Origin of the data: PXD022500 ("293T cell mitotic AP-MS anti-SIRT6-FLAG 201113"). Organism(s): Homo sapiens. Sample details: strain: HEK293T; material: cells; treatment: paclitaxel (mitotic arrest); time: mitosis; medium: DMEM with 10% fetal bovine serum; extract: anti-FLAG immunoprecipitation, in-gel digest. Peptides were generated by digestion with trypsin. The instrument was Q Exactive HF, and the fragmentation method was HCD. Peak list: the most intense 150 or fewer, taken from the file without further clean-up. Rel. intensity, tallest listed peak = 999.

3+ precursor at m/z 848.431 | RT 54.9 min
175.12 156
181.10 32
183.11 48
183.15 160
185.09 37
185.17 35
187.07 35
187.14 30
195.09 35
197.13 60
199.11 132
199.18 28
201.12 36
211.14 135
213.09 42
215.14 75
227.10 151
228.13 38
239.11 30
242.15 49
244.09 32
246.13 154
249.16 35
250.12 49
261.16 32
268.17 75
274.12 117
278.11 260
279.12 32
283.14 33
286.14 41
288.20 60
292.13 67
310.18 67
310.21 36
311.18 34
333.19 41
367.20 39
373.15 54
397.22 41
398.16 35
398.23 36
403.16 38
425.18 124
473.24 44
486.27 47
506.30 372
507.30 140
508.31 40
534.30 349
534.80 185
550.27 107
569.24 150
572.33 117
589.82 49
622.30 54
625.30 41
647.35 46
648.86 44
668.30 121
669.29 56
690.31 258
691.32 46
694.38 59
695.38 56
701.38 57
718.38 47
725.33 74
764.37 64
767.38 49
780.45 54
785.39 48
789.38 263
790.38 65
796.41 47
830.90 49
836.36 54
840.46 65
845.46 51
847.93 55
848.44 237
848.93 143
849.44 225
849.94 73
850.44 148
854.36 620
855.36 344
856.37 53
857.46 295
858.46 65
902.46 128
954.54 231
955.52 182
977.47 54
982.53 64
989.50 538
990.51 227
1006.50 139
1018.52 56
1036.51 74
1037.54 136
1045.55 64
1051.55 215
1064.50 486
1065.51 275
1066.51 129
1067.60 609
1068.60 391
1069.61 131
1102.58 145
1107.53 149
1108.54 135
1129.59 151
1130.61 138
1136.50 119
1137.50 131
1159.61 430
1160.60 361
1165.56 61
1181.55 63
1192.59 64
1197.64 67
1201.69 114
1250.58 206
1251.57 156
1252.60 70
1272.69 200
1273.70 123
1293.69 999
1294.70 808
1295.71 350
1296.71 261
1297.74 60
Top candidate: HGGTTDVGEPLWPEPLGVEHFLR
Chance of being right: 0.99
Formula: C116H171N31O34
Share of listed intensity explained: 45%
Bond coverage: 14 of 22
Protein: Up-regulator of cell proliferation (URGCP, Q8TCY9)
Organism: Homo sapiens
Measured neutral mass: 2542.271 Da
Assignments: 175.12 = y1 | 195.09 = b2 | 268.17 = internal PLG | 286.14 = internal VGE | 288.20 = y2 | 397.22 = internal PLW | 534.30 = y9 2+ | 534.80 = y9 2+ 13C | 569.24 = b6 | 572.33 = y4 | 589.82 = y10-H2O 2+ | 647.35 = y11 2+ | 668.30 = b7 | 701.38 = y5 | 725.33 = b8 | 836.36 = b9-H2O | 845.46 = y14 2+ | 854.36 = b9 | 855.36 = b9 13C | 856.37 = b9 13C2 | 857.46 = y7 | 858.46 = y7 13C | 977.47 = b19-H2O 2+ | 1036.51 = a11 | 1045.55 = y18 2+ | 1064.50 = b11 | 1065.51 = b11 13C | 1066.51 = b11 13C2 | 1067.60 = y9 | 1068.60 = y9 13C | 1069.61 = y9 13C2 | 1250.58 = b12 | 1251.57 = b12 13C | 1293.69 = y11 | 1294.70 = y11 13C | 1295.71 = y11 13C2 | 1296.71 = y11 13C3